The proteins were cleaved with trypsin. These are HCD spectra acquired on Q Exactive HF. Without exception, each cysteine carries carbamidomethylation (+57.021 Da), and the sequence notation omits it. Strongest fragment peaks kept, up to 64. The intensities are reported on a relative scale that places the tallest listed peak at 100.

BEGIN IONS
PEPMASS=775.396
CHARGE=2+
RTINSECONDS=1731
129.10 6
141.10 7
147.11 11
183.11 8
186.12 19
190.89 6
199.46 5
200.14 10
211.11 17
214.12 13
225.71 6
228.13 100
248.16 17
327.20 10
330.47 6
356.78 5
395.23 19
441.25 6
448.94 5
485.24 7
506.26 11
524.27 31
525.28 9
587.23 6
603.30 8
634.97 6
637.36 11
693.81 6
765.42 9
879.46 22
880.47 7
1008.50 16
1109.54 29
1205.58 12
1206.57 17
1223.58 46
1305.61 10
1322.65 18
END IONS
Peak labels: 147.11 y_1 +K, 248.16 y_2 +T, 395.23 y_3 +F, 524.27 y_4 +E, 637.36 y_5 +I, 765.42 y_6 +Q, 879.46 y_7 +N, 1008.50 y_8 +E, 1109.54 y_9 +T, 1223.58 y_10 +N, 1322.65 y_11 +V, 228.13 b_2 +IN, 327.20 b_3 +V, 441.25 b_4 +N, 129.10 y_1-H2O, 506.26 y_4-H2O, 1205.58 y_10-H2O, 1206.57 y_10-NH3, 603.30 y_10-H2O++, 1305.61 y_11-NH3, 211.11 b_2-NH3, 200.14 a_2, 186.12 NV-CO internal, 214.12 NV internal, 485.24 ENQI internal
Peptide candidates:
#1 INVNTENQIEFTK - high, 99%
Intensity explained: 85%
Backbone bonds with an ion: 11 of 12
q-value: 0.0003
Observed mass: 1548.777 Da
Stretches of unproven order: I1-N2